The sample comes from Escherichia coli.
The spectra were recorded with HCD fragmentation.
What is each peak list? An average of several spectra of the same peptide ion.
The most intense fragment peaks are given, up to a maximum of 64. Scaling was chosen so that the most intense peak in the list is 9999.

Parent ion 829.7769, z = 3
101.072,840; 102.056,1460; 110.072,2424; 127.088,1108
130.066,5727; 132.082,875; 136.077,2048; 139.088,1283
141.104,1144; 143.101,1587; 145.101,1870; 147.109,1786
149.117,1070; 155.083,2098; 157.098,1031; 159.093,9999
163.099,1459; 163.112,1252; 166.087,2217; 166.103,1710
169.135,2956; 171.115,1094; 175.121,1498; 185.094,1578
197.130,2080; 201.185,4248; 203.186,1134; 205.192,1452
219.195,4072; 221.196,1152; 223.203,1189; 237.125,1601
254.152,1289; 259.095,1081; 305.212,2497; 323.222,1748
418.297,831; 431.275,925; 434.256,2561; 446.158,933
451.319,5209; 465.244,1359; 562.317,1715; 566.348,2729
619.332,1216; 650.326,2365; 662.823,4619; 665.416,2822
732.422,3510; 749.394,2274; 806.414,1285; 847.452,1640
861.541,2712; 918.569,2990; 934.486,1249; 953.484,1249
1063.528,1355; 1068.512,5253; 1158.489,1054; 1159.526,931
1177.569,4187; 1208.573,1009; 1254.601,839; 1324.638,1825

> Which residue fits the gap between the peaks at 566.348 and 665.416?
The separation is 99.068, consistent with valine (V) at residue mass 99.068.

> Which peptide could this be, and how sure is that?
[+304.2054]-C[+57.0215]ANVGFDWTTLGPVVDK[+304.2054] 99%

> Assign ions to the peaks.
451.319 is y1, 566.348 is y2, 665.416 is y3, 861.541 is y5, 431.275 is y5^2+, 918.569 is y6, 465.244 is b1, 650.326 is b3, 749.394 is b4, 806.414 is b5, 953.484 is b6, 1068.512 is b7, 1254.601 is b8, 254.152 is int. GPV, 159.093 is imm. W, 305.212 is cleaved tag

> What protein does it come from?
Nucleoside triphosphate pyrophosphohydrolase (mazG, P0AEY3), residues 152 to 168.

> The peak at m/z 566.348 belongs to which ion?
For m/z 566.348, the assignment is y2: the last 2 residues (DK), charge 1+.

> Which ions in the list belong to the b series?
b1, b3, b4, b5, b6, b7 and b8.